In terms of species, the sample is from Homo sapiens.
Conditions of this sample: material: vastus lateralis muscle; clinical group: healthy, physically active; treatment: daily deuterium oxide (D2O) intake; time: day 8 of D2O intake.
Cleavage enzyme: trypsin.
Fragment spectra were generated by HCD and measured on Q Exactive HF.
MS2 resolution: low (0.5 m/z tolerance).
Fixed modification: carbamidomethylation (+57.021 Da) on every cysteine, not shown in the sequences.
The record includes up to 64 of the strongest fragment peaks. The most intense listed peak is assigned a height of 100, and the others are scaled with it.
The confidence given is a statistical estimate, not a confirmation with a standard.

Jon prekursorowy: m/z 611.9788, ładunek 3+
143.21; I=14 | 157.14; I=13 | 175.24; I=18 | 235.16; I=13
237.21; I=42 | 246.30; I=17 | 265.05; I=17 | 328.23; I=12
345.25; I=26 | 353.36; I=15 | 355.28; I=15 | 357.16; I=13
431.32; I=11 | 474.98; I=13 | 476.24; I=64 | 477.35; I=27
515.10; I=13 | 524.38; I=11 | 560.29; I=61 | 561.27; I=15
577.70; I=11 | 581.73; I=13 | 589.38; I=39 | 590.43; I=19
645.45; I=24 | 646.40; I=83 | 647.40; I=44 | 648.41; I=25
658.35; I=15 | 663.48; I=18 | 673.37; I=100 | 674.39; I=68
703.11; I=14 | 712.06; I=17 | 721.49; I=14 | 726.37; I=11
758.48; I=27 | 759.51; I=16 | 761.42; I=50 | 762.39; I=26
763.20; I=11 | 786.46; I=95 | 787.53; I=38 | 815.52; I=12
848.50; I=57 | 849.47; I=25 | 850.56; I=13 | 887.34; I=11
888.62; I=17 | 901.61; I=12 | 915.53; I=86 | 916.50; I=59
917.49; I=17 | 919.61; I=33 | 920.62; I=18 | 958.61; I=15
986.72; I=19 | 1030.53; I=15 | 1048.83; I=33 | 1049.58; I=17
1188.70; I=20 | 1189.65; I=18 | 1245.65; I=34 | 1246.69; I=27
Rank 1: QQNSSVAAPMM[+15.9949]VSNILK
Confidence in the match: 0.25
Also possible: QQNSSVAAPM[+15.9949]MVSNILK, probability 0.10; something else, probability 0.65
Neutral mass: 1832.915 Da
Identified fragments (first sequence):
ion	m/z
y6	673.37
y8++	476.24
y9	1048.83
y10++	560.29
y12++	645.45
b8	786.46
b11++	581.73
y3-H2O	355.28
b8 iso1	787.53